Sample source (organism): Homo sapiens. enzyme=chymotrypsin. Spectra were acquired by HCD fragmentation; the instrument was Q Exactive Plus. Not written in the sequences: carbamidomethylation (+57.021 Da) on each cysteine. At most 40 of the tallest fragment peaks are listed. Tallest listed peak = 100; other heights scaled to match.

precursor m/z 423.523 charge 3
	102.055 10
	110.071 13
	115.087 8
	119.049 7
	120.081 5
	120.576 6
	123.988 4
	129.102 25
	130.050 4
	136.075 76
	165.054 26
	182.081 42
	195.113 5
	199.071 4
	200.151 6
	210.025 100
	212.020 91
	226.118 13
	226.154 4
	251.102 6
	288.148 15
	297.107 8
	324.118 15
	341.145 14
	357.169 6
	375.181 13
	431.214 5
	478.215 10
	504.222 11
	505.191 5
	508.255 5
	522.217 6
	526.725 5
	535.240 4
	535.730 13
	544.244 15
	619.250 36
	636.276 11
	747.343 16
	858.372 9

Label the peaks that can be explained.
182.081 (y1); 297.107 (y2); 522.217 (y4); 288.148 (b2); 375.181 (b3); 504.222 (b4); 619.250 (b5); 747.343 (b6); 544.244 (b9^2); 505.191 (y4-17); 357.169 (b3-18); 478.215 (b8-17^2); 535.240 (b9-18^2); 535.730 (b9-17^2); 226.118 (PQ internal); 226.154 (KP internal); 341.145 (PQD internal); 102.055 (imm(E)); 136.075 (imm(Y))

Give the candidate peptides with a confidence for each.
RMSEDKPQDY [very strong, 99%]

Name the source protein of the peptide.
Catenin beta-1 (CTNNB1, P35222), residues 661 to 670.

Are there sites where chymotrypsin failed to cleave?
It has none.

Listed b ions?
b2, b3, b4, b5, b6 and b9.